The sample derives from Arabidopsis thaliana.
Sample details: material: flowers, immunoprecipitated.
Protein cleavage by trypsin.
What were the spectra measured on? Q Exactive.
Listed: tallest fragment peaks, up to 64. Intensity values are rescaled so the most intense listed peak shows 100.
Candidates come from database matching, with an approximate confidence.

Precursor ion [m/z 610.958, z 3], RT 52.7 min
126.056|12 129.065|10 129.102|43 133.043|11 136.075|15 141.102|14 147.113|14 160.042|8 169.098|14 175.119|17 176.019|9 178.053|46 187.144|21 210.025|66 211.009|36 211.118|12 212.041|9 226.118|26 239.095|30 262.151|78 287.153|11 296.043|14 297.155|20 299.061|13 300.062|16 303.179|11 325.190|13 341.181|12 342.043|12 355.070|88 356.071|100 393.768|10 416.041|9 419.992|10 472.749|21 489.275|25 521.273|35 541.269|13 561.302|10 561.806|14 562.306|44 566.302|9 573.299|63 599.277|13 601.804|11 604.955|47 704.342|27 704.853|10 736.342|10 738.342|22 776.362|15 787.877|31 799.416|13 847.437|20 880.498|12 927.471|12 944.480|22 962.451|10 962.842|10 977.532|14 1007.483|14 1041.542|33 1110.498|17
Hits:
#1 QQVARPAESC(cam)MPVDSR, 90%
Mods: carbamidomethylation on C10
Formula: C73H123N25O26S2
Calculated monoisotopic mass: 1829.8513 Da
Intensity explained: 24%
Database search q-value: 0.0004
Matched peaks: 133.043: imm(C(cam)), 175.119: y1, 262.151: y2, 287.153: y5++, 566.302: b5-NH3, 573.299: y5, 604.955: precursor-H2O+++, 704.342: y6, 738.342: y13++, 776.362: b14-H2O++, 787.877: y14++, 1110.498: b10-NH3